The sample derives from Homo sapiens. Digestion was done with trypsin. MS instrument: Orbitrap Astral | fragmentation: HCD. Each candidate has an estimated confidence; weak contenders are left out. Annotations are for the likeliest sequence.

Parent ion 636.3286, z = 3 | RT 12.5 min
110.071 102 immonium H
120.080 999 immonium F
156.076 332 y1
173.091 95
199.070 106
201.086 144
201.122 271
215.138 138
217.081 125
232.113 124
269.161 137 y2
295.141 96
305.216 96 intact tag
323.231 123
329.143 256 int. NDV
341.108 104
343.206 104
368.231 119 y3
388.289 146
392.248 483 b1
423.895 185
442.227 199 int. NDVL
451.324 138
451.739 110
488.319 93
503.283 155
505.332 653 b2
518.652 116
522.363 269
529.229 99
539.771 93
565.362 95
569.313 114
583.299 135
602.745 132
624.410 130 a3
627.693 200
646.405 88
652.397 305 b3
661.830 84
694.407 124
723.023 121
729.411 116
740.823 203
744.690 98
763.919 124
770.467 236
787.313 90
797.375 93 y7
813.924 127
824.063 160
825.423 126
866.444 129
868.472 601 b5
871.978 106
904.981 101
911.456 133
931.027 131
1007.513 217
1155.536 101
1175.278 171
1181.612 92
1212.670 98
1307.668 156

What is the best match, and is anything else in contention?
[+304.2071]-SLFTDLEAENDVLH, probability 0.99

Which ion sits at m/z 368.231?
The peak at m/z 368.231 is assigned to y3, which represents the last 3 residues (VLH), charge 1+.

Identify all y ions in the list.
y1, y2, y3 and y7.